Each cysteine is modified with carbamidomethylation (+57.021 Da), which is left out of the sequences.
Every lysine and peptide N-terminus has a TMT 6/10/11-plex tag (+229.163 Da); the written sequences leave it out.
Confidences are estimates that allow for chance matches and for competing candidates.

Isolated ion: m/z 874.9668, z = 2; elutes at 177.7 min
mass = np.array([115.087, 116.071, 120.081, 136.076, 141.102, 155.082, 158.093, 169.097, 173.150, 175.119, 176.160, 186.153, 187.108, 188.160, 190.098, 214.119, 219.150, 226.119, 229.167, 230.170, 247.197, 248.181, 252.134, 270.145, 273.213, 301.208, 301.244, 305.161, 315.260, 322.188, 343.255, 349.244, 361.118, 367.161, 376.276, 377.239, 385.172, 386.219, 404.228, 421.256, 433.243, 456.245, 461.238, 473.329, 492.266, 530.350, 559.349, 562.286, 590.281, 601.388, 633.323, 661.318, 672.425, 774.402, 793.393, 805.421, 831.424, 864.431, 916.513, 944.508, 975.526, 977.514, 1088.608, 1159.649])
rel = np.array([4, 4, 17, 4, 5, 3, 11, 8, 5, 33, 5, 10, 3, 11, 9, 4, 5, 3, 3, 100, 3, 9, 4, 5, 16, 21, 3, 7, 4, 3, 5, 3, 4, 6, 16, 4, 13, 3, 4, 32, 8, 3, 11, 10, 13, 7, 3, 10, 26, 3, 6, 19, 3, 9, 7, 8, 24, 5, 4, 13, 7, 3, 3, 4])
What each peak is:
| m/z | ion |
|---|---|
| 230.170 | tag ion |
| 175.119 | y1 |
| 421.256 | y3 |
| 590.281 | b3 |
| 831.424 | b6 |
| 301.208 | b1 |
| 661.318 | b4 |
| 120.081 | imm(F) |
| 273.213 | a1 |
| 944.508 | b7 |
| 385.172 | PATD internal |
| 158.093 | y1-NH3 |
| 461.238 | b2 |
| 562.286 | a3 |
| 774.402 | b5 |
| 169.097 | PA internal |
| 433.243 | a2 |
| 805.421 | y7 |
| 975.526 | y9 |
| 305.161 | y2-NH3 |
| 633.323 | a4 |
| 141.102 | PA-CO internal |
| 270.145 | PAT internal |
| 916.513 | a7 |
| 1159.649 | y11 |
| 252.134 | PAT-H2O internal |
| 404.228 | y3-NH3 |
| 361.118 | CEA internal |
| 1088.608 | y10 |
| 322.188 | y2 |
Top hit: ACEALGLPATDVFR
Probability: 99%
Also possible: n/a
Mods: only the fixed ones; Monoisotopic mass: 1747.9130 Da; Bond coverage: 10 of 13

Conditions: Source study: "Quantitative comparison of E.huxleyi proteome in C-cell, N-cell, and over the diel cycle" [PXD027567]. Source organism: Emiliania huxleyi. The sample was digested using trypsin. Data were collected with HCD fragmentation on Q Exactive HF.